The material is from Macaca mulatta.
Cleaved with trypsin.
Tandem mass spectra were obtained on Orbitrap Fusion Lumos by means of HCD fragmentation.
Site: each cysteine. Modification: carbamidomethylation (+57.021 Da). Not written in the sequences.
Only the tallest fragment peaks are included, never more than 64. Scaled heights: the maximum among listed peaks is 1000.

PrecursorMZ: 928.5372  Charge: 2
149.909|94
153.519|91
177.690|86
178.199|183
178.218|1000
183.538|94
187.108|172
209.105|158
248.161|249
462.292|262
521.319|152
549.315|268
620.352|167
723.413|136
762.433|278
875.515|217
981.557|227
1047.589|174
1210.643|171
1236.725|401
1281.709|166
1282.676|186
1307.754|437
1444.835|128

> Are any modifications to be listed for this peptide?
No, none to report.

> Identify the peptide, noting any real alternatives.
#1 GLLGAHAAAITAYALTLTK, 0.99

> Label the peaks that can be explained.
AH internal 209.105
y2+ 248.161
y4+ 462.292
a6+ 521.319
b6+ 549.315
b7+ 620.352
b9+ 762.433
b10+ 875.515
y9+ 981.557
b12+ 1047.589
b13+ 1210.643
y12+ 1236.725
b14+ 1281.709
y13+ 1307.754
y14+ 1444.835

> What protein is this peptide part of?
Complement C4-B preproprotein (C4B, H9YW54), residues 1186 to 1204; it is shared, with other genes numbering 4.